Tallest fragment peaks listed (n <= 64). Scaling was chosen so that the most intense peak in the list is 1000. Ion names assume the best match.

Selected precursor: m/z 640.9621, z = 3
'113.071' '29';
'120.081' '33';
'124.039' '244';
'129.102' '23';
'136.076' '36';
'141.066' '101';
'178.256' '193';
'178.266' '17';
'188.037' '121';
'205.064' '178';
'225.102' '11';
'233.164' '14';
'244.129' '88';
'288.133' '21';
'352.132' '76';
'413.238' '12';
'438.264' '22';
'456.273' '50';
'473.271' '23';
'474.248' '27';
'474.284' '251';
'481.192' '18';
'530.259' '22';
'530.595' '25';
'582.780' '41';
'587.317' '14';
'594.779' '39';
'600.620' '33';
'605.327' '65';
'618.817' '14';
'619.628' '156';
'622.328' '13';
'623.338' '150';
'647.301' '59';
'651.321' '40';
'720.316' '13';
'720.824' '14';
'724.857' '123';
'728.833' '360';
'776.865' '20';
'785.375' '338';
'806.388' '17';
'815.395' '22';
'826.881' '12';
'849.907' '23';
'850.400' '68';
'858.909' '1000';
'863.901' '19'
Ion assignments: 481.19 -> y4, 582.78 -> y9++, 647.30 -> y10++ +E, 728.83 -> y11++ +Y, 785.38 -> y12++ +L, 858.91 -> y13++ +F, 205.06 -> b2 +GM[+15.9949], 352.13 -> b3 +F, 826.88 -> b13++, 720.32 -> y11-NH3++, 776.87 -> y12-NH3++, 849.91 -> y13-H2O++, 850.40 -> y13-NH3++, 141.07 -> b2-CH4SO, 288.13 -> b3-CH4SO, 619.63 -> parent-CH4SO+++, 120.08 -> F immonium, 136.08 -> Y immonium, 720.82 -> y11-NH3++ M+1
Possible sequences:
1. GM[+15.9949]FLYEYARRHPDYS (99%)
Mods: oxidation on M2
Elemental formula: C87H121N23O25S
Intensity explained: 60%
Bonds covered: 7 of 14
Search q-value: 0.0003
Source protein: Albumin (ALB, P02768)
Protein positions: 352-366
Taxon: Homo sapiens
Stretches of unproven order: G1-M2, Y7-H11, P12-D13, Y14-S15

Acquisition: The sample material stems from Homo sapiens. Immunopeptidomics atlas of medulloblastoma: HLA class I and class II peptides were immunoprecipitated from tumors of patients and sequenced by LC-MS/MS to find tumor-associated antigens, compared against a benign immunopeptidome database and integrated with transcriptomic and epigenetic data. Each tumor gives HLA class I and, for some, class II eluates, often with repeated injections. Sample conditions: material: brain tumor tissue; clinical group: medulloblastoma; extract: HLA class II immunoprecipitation (Tü39 and L243). Sample preparation did not include digestion with a protease. Recorded with HCD fragmentation (instrument: Orbitrap Fusion Lumos).